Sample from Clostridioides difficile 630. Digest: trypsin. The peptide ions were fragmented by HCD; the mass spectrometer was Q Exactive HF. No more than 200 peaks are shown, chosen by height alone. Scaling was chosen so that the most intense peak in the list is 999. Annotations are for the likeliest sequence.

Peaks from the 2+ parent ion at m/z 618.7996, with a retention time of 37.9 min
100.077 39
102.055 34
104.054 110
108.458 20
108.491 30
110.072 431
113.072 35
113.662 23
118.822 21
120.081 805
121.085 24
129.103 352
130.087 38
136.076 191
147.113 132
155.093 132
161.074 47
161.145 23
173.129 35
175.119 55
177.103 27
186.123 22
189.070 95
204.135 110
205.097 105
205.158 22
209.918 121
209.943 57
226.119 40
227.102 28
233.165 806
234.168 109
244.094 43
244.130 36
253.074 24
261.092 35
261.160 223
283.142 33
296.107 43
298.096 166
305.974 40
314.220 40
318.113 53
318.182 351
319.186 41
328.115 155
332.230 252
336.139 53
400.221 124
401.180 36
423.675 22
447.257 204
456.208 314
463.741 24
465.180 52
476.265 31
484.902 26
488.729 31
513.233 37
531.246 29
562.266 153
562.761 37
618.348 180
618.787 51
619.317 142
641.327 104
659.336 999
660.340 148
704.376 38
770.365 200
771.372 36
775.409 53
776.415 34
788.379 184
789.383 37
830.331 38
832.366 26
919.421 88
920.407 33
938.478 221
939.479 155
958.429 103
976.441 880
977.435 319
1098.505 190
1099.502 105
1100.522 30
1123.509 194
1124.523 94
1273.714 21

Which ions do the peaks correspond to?
mz,ion
147.113,y1 +K
204.135,y2 +G
332.230,y3 +K
447.257,y4 +D
659.336,y6 +PD
788.379,y7 +E
919.421,y8 +M
976.441,y9 +G
488.729,y9++
1123.509,y10 +F
261.160,b2 +IF
318.182,b3 +G
129.103,y1-H2O
130.087,y1-NH3
186.123,y2-H2O
314.220,y3-H2O
641.327,y6-H2O
770.365,y7-H2O
958.429,y9-H2O
233.165,a2
161.074,internal-GM-CO
177.103,internal-FG-CO
189.070,internal-GM
205.097,internal-FG
227.102,internal-EP
244.130,internal-DK
261.092,internal-ME
318.113,internal-GME
328.115,internal-PDD
336.139,internal-FGM
456.208,internal-PDDK
465.180,internal-FGME
513.233,internal-PDDKG
102.055,imm(E)
104.054,imm(M)
120.081,imm(F)
121.085,imm(F) isotope
234.168,a2 isotope
319.186,b3 isotope
660.340,y6 isotope
771.372,y7-H2O isotope
789.383,y7 isotope
977.435,y9 isotope

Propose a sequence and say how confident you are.
* IFGMEPDDKGK (confidence 99%)
Probably mixed in: HC[Carbamidomethyl]YAVEAVMR/2 at m/z 618.29, with y1 175.119, b2 298.096, y4 476.265, y6 704.376, y7 775.409, y8 938.478, y9 1098.505